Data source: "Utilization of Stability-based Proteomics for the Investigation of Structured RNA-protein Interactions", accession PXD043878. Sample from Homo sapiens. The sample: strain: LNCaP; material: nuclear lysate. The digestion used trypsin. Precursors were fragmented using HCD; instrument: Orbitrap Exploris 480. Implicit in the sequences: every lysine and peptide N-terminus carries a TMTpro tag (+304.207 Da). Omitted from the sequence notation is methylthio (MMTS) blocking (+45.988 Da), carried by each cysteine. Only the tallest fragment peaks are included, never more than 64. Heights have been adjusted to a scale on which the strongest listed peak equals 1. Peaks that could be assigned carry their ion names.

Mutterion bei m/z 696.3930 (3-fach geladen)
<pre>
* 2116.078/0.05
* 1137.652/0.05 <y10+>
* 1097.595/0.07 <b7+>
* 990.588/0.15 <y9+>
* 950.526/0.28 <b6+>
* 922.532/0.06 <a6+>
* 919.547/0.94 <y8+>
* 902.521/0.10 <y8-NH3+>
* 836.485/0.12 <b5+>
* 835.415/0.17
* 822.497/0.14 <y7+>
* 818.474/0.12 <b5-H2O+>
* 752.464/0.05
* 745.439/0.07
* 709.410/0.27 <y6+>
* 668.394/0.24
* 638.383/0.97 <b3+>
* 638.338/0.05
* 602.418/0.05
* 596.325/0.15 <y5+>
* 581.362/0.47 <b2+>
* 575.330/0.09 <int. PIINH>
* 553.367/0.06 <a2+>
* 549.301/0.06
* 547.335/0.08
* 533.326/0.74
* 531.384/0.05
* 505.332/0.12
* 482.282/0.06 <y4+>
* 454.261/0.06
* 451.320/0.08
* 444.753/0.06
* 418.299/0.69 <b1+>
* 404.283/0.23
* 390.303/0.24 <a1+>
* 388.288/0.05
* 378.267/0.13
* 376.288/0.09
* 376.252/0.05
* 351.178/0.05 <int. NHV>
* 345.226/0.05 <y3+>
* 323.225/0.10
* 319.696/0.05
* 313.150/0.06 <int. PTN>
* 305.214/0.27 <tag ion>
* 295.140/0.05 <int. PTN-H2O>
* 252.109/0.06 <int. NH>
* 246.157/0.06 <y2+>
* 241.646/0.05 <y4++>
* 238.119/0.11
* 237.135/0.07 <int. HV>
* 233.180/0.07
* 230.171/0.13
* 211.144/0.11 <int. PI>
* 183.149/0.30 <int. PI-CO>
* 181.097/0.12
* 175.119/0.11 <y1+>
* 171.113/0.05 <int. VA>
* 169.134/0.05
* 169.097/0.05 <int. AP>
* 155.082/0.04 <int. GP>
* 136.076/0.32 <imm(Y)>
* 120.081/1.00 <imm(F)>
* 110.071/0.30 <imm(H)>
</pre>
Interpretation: LYGPTNFAPIINHVAR
Probability correct: 0.99
PTMs: only the fixed ones; Molecular formula: C91[13C]7H152N24[15N]2O24; Monoisotopic mass: 2086.1648 Da; Share of listed intensity explained: 72%; Backbone bonds with an ion: 14 of 15; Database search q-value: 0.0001; Species: Homo sapiens; Observed mass: 2086.157 Da